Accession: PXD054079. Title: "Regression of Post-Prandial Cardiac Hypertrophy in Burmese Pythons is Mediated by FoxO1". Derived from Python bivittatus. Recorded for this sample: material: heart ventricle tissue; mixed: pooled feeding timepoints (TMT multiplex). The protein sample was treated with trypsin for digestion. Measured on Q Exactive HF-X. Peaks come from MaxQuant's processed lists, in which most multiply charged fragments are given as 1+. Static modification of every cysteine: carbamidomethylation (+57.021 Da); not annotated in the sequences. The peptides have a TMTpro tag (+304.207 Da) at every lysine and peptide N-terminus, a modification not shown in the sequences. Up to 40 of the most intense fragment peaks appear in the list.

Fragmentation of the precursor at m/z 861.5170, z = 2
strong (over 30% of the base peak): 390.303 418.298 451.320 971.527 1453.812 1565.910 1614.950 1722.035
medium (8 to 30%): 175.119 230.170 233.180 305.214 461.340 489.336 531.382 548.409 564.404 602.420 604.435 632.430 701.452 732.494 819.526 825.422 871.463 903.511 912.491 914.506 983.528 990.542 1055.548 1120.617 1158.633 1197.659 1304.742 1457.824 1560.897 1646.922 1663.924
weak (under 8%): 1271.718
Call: IALGEDSPAIK
Match confidence: 0.99
Formula: C65[13C]14H134N14[15N]4O23; Monoisotopic mass: 1721.0220 Da; Mass error: -1.5 ppm; Backbone bonds with an ion: 7 of 10; From protein: Aspartate aminotransferase (GOT1, A0A9F2N4W2); Neutral mass: 1721.019 Da
Assignments: b1 418.298 | precursor 1722.035 | a1 390.303 | y1 451.320 | b2 489.336 | y4 732.494 | tag ion 305.214 | b6 903.511 | y5 819.526 | a2 461.340 | b3 602.420 | b7 990.542 | y2 564.404 | y8 1120.617 | y10 1304.742 | b9 1158.633 | b10 1271.718